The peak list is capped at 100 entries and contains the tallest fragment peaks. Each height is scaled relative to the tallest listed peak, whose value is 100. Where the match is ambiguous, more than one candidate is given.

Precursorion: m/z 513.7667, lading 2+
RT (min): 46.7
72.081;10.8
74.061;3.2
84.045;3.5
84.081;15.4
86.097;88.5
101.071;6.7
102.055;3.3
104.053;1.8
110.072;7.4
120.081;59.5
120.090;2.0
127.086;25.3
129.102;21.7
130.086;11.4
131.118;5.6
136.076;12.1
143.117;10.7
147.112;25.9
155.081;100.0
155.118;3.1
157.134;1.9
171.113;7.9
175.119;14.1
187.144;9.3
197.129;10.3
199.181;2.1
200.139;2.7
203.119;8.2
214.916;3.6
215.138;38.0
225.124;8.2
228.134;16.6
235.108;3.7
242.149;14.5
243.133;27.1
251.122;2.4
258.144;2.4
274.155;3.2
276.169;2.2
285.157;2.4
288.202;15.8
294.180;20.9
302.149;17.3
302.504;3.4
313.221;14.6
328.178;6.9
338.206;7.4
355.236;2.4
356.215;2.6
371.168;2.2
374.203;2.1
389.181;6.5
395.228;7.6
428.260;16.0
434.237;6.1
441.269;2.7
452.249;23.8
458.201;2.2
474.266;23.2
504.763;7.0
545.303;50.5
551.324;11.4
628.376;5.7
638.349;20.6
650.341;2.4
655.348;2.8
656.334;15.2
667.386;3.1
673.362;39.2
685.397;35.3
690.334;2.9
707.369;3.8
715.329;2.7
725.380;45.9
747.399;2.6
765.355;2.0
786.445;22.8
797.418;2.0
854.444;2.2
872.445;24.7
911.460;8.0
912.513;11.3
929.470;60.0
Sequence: PGFSSVGTFK (prob. 0.99)
Molecular formula: C48H71N11O14 | Monoisotopic mass: 1025.5182 Da | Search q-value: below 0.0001 | Measured neutral mass: 1025.519 Da | Order not shown by the fragments: S5-V6
Assignments: 155.08 = b2, 929.47 = y9, 120.08 = imm(F), 725.38 = y7, 147.11 = y1, 127.09 = a2, 872.45 = y8, 452.25 = y4, 129.10 = y1-H2O, 294.18 = y2, 638.35 = y6, 302.15 = b3, 84.08 = imm(K-NH3), 130.09 = y1-NH3, 72.08 = imm(V), 911.46 = y9-H2O, 395.23 = y3, 504.76 = prec-H2O²⁺, 389.18 = b4, 434.24 = y4-H2O, 707.37 = y7-H2O, 235.11 = internal FS, 274.16 = a3, 74.06 = imm(T), 258.14 = internal VGT, 458.20 = b5-H2O, 854.44 = y8-H2O, 276.17 = y2-H2O, 371.17 = b4-H2O

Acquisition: Sample source (organism): Nasonia vitripennis. Peptides were produced with trypsin as the protease. Instrument of acquisition: Q Exactive HF.